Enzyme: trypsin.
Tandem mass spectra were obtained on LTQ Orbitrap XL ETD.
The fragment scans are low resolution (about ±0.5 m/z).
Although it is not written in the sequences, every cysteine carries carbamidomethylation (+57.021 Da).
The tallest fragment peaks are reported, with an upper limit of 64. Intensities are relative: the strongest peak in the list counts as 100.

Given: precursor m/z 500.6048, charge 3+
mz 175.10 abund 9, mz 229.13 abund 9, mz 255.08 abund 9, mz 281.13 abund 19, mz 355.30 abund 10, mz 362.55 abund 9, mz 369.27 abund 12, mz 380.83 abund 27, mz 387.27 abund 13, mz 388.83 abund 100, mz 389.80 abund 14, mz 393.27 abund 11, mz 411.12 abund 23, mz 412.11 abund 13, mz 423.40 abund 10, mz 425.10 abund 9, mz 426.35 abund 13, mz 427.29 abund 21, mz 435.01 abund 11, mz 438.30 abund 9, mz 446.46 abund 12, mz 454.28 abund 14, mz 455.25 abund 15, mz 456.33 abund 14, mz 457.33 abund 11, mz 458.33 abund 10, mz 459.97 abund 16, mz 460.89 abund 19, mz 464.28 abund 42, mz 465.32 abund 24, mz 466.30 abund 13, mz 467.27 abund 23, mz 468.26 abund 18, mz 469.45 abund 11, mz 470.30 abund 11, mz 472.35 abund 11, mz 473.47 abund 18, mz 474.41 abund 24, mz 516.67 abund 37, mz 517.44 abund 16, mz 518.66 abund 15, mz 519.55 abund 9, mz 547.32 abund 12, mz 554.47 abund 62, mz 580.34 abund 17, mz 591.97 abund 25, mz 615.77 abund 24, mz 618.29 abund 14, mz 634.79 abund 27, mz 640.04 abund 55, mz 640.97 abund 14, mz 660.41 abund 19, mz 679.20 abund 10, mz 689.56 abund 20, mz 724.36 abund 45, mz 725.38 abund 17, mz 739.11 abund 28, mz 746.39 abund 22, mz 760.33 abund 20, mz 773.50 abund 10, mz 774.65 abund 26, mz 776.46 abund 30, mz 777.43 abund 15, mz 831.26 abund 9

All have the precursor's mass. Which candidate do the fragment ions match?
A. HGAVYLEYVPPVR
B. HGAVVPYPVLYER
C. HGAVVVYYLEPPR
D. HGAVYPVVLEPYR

Best fit: B
b and y ions matched to peaks: 6 for A, 16 for B, 8 for C and 9 for D.

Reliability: 0.99
Fragment annotation: 175.10: y1, 281.13: b6++, 388.83: y6++, 460.89: b9++, 464.28: b5, 467.27: y3, 580.34: y4, 679.20: y5, 724.36: b7, 725.38: b7 iso1, 776.46: y6, 777.43: y6 iso1